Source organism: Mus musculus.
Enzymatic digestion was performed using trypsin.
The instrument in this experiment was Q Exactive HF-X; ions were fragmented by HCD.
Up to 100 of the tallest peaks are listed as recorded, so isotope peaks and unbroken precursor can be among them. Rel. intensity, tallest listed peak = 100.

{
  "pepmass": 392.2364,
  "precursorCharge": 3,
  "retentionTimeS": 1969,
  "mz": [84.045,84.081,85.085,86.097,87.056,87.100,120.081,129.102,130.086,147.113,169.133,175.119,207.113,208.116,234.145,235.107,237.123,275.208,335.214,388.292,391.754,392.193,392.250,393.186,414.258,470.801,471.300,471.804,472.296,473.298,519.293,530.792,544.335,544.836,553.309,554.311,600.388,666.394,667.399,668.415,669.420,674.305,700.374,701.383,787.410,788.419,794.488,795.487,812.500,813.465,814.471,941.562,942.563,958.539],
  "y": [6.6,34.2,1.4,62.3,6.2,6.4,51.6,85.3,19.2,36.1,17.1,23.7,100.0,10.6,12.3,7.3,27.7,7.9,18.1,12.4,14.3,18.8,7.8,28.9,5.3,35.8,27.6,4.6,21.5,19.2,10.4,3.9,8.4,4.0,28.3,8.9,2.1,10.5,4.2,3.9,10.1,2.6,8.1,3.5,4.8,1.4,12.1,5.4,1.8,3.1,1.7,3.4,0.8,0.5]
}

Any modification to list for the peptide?
No, none to report.

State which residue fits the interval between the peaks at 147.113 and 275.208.
The gap is 128.095, which matches lysine (K), residue mass 128.095.

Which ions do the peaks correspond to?
147.113: y1 +K; 275.208: y2 +K; 388.292: y3 +L; 414.258: y7^2+; 470.801: y8^2+ +I; 544.335: y9^2+ +F; 235.107: b2 +SF; 787.410: b7; 129.102: y1-H2O; 130.086: y1-NH3; 207.113: a2; 84.081: Imm-K-NH3; 86.097: Imm-L/I; 120.081: Imm-F; 85.085: Imm-K-NH3 isotope; 87.100: Imm-L/I isotope; 208.116: a2 isotope; 471.300: y8^2+ isotope; 471.804: y8^2+ 2nd isotope; 544.836: y9^2+ isotope; 788.419: b7 isotope

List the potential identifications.
SFIRAPDLKK
P(correct): 0.99
Other contenders: none

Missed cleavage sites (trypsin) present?
The peptide has 2, after R4 and K9.

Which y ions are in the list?
y1, y2, y3, y7, y8 and y9.

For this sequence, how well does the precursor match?
The m/z calculates to 392.2363, so the error is +0.3 ppm.